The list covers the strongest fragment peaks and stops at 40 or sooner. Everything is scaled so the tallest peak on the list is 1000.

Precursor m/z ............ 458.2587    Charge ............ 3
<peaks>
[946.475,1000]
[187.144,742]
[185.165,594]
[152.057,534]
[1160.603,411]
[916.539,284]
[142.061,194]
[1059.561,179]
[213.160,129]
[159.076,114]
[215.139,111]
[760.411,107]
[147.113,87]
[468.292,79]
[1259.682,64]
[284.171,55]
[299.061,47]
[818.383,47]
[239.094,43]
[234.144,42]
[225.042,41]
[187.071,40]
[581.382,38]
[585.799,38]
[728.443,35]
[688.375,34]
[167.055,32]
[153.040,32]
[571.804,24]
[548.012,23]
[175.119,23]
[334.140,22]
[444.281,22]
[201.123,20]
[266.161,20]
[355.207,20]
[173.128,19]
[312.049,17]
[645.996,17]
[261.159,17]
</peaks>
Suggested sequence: LVTIGEC[+57.0215]RPLSK, secure
Calculated mass: 1371.7544 Da
Explained intensity: 69%
Bonds covered: 8 of 11
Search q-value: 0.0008
Source protein: Small ribosomal subunit protein uS17 (rps-11, Q20206)
Taxon: Caenorhabditis elegans
Ion assignments: 147.113 is y1, 234.144 is y2, 444.281 is y4, 760.411 is y6, 946.475 is y8, 1059.561 is y9, 1160.603 is y10, 1259.682 is y11, 213.160 is b2, 571.804 is y10-H2O²⁺, 185.165 is a2, 159.076 is int. GE-CO, 173.128 is int. VT-CO, 187.071 is int. GE, 187.144 is int. TI-CO, 201.123 is int. VT, 215.139 is int. TI

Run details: Sample origin: Caenorhabditis elegans. Conditions of this sample: material: whole worm lysate, RNA bait pulldown; time: gravid adult; medium: NGM plates with E. coli HB101. Digestion of the proteins employed trypsin. MS instrument: Q Exactive. Fragment m/z values are singly charged equivalents where a charge could be assigned, and as recorded otherwise.